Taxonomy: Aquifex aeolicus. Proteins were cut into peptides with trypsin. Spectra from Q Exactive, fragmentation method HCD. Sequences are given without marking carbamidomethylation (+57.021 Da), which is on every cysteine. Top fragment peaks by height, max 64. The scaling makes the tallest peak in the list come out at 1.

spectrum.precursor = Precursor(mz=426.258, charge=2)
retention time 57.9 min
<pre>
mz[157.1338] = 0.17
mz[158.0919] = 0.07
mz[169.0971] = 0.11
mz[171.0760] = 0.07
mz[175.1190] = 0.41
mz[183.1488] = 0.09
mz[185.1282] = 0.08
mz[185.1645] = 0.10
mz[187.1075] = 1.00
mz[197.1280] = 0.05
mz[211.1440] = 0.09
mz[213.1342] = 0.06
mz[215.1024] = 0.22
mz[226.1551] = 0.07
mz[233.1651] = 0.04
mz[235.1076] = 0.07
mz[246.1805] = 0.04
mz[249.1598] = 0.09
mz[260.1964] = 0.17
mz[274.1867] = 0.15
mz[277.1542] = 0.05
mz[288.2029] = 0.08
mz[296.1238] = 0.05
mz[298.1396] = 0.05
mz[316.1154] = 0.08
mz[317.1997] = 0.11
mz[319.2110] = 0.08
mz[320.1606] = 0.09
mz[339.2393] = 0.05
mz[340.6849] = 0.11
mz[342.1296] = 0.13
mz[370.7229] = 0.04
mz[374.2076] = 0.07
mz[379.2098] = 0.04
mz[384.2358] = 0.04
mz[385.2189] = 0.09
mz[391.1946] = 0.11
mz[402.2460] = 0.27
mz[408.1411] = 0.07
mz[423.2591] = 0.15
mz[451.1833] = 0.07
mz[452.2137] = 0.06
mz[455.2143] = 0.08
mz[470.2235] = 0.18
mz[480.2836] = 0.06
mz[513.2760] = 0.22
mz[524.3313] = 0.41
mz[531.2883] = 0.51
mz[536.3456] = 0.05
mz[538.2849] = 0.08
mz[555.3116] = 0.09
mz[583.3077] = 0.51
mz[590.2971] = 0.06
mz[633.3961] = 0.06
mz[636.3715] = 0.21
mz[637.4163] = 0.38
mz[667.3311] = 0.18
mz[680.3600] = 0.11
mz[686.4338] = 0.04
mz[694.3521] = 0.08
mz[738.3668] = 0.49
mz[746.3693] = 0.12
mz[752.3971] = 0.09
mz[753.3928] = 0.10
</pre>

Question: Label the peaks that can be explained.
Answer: 158.0919 [y1-NH3] | 175.1190 [y1] | 187.1075 [a2] | 215.1024 [b2] | 288.2029 [y2] | 319.2110 [y5^2+] | 524.3313 [y4] | 637.4163 [y5]

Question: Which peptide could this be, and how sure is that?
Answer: DVIVHLR (85%)

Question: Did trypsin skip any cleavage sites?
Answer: None.

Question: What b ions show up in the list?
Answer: b2.